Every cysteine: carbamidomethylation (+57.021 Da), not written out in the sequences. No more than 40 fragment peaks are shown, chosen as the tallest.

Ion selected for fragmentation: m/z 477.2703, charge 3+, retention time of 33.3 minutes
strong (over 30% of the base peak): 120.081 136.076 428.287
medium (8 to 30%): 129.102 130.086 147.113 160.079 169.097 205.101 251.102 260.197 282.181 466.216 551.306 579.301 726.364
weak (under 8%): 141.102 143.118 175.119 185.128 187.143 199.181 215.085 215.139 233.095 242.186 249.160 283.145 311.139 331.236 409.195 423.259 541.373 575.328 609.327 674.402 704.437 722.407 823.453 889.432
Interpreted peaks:
147.11: y1 +K
260.20: y2 +L
331.24: y3 +A
428.29: y4 +P
541.37: y5 +L
704.44: y6 +Y
409.20: b3 +RHD
205.10: b3^2
466.22: b4 +G
579.30: b5 +L
726.36: b6 +F
889.43: b7 +Y
129.10: y1-H2O
130.09: y1-NH3
242.19: y2-H2O
551.31: a5
141.10: int PA-CO
169.10: int PA
185.13: int AL
282.18: int LPA
283.15: int FY-CO
311.14: int FY
120.08: imm. F
136.08: imm. Y
Peptide candidates:
1. RHDGLFYLPALK [70%]
2. RHDGLFYLPAIK [30%]
I/L variants: identical fragment masses.

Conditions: Proteolytic enzyme: trypsin. The measurements used Q Exactive HF as the mass spectrometer and HCD for fragmentation.